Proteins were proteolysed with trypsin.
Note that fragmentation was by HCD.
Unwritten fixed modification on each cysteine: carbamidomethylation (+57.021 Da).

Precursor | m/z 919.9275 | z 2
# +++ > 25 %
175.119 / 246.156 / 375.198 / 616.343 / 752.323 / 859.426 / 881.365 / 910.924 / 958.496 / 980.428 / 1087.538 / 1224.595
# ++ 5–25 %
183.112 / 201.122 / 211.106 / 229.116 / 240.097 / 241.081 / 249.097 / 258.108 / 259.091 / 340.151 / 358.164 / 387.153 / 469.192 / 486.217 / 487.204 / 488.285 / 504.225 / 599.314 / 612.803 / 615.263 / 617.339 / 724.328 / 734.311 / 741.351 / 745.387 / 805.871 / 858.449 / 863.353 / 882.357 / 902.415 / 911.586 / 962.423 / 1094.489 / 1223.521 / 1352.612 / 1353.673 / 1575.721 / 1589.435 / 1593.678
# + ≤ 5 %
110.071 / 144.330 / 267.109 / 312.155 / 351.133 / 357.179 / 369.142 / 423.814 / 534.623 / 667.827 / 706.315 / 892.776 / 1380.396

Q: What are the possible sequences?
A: EVEEQHEVNEQLQ[Deamidated]AR
Reliability: 0.99

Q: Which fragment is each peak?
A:
- immonium H, 110.07
- y1, 175.12
- a2, 201.12
- b2-H2O, 211.11
- b2, 229.12
- int. EQ-H2O, 240.10
- int. EE-H2O, 241.08
- y2, 246.16
- int. HE-H2O, 249.10
- int. EQ, 258.11
- int. EE, 259.09
- int. HE, 267.11
- b3-H2O, 340.15
- b3, 358.16
- int. EEQ-H2O, 369.14
- y3, 375.20
- int. EEQ, 387.15
- b4-H2O, 469.19
- int. VEEQ, 486.22
- b4, 487.20
- y4, 488.29
- y5-NH3, 599.31
- y10++, 612.80
- b5, 615.26
- y5, 616.34
- y11-H2O++, 667.83
- b12-NH3++, 724.33
- b6-H2O, 734.31
- y12++, 741.35
- y6, 745.39
- b6, 752.32
- y13++, 805.87
- y7, 859.43
- b7-H2O, 863.35
- b7, 881.37
- prec-H2O++, 910.92
- y8, 958.50
- b8-H2O, 962.42
- b8, 980.43
- y9, 1087.54
- b9, 1094.49
- b10, 1223.52
- y10, 1224.60

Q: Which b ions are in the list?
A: b2, b3, b4, b5, b6, b7, b8, b9 and b10.

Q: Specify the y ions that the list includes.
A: y1, y2, y3, y4, y5, y6, y7, y8, y9, y10, y12 and y13.